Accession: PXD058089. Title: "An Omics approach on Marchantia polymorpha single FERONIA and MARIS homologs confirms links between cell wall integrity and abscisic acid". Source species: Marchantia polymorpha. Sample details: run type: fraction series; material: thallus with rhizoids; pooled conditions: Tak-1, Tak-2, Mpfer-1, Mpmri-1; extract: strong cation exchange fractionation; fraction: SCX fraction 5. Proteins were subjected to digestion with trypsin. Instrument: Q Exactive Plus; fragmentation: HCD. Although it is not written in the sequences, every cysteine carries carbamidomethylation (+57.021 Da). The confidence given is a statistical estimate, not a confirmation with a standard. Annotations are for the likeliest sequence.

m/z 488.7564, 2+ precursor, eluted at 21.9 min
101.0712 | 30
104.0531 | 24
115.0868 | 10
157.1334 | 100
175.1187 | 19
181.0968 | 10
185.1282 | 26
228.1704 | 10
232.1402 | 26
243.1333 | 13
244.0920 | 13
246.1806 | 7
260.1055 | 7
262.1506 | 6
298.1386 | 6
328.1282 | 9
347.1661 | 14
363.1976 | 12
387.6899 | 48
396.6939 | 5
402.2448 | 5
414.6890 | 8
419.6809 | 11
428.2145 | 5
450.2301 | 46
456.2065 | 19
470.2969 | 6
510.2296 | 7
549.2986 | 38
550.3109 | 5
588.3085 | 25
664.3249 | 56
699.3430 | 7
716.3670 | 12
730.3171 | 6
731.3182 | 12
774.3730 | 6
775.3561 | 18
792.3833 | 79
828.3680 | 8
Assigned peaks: 101.07 = Imm-Q; 157.13 = a2; 175.12 = y1; 185.13 = b2; 244.09 = int QD; 262.15 = y2; 363.20 = y3; 387.69 = y7-H2O++; 396.69 = y7++; 428.21 = b4; 450.23 = y4; 549.30 = y5; 664.32 = y6; 774.37 = y7-H2O; 775.36 = y7-NH3; 792.38 = y7
First choice: AIQDVSTSR [0.99]
PTMs: none; Formula: C39H69N13O16; Monoisotopic mass: 975.4985 Da; Precursor error: -0.3 ppm; Share of listed intensity explained: 66%; Cleavages seen: 7 of 8; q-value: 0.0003; Precursor neutral mass: 975.498 Da; Order taken from the database: A1-I2